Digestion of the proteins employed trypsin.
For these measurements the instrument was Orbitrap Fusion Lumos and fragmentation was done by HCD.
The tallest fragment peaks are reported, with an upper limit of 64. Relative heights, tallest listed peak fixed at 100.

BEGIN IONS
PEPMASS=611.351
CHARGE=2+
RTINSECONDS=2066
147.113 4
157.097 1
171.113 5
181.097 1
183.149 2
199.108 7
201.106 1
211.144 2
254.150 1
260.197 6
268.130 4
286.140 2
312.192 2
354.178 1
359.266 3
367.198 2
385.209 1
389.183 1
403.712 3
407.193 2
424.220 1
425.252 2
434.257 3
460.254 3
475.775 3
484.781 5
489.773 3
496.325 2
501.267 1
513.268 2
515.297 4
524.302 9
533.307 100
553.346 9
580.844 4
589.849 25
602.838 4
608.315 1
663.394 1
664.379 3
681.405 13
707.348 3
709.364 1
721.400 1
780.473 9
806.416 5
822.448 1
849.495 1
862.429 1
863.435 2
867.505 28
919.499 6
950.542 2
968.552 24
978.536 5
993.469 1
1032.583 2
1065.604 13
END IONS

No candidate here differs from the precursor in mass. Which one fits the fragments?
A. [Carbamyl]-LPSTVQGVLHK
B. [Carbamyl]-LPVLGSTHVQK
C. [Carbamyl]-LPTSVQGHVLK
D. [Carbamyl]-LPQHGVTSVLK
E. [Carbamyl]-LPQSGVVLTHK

C, i.e. [Carbamyl]-LPTSVQGHVLK.

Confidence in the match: 85%
Assigned peaks: {"y1": 147.113, "b1": 157.097, "PT-28 internal": 171.113, "PT-18 internal": 181.097, "PT internal": 199.108, "b2": 254.150, "y2": 260.197, "PTS-18 internal": 268.130, "PTS internal": 286.140, "y3": 359.266, "PTSV internal": 385.209, "b4-18": 424.220, "y8-18^2+": 425.252, "y8^2+": 434.257, "y9-18^2+": 475.775, "y9^2+": 484.781, "y4": 496.325, "PTSVQ internal": 513.268, "y10-18^2+": 524.302, "y10^2+": 533.307, "y5": 553.346, "precursor-17^2+": 602.838, "y6-17": 664.379, "y6": 681.405, "y7": 780.473, "y8-18": 849.495, "b8": 863.435, "y8": 867.505, "y9-18": 950.542, "y9": 968.552, "y10": 1065.604}